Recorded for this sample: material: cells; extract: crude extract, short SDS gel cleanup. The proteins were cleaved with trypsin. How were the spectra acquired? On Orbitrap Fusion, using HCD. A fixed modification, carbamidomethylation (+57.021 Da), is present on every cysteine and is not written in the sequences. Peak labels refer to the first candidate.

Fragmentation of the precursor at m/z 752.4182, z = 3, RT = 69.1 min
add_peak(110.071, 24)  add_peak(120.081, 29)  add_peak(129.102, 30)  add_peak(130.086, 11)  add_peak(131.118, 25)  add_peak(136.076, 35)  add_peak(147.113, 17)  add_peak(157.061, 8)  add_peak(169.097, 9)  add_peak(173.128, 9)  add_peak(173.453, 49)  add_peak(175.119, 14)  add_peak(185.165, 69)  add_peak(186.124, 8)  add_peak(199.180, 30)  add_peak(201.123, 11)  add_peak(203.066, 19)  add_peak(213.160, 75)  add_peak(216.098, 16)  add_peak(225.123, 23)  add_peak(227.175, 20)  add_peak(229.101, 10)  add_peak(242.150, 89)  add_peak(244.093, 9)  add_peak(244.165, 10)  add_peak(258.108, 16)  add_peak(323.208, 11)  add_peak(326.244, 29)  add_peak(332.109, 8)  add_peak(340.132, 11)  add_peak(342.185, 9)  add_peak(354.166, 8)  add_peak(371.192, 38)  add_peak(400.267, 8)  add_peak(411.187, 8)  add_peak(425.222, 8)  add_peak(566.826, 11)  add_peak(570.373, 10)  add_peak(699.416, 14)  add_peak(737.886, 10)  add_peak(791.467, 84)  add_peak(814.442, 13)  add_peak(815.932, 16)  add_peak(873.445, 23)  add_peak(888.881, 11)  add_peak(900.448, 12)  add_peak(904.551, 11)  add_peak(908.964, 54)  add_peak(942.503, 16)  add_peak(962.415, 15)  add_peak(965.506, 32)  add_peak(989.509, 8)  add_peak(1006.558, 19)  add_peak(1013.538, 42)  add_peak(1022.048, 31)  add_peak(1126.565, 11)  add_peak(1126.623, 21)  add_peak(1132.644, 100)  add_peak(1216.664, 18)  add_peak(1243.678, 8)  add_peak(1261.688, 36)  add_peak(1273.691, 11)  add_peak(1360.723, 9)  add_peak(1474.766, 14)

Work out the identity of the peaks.
Imm-F 120.08, y1-18 129.10, y1-17 130.09, y1 147.11, a2 185.17, int II-28 199.18, b2 213.16, int QD-28 216.10, int II 227.18, int QD 244.09, y2 244.17, b3 326.24, y3 400.27, y5 570.37, y6 699.42, y13^2+ 737.89, y7 814.44, y15^2+ 815.93, y16^2+ 873.45, y17-17^2+ 900.45, y17^2+ 908.96, y8 942.50, y18^2+ 965.51, y9 1013.54, y19^2+ 1022.05, y10 1126.62, y11 1273.69, y12 1360.72, y13 1474.77

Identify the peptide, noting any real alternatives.
VIILADGVNSFLAQDEGIRPK
Certainty: 0.99
Close rivals: none found
Probable second peptide in the scan: LQEPMIPYLASIK, charge 2, m/z 751.92; its peaks: b2 242.15, b3 371.19, y7 791.47, y8 904.55, y10 1132.64, y11 1261.69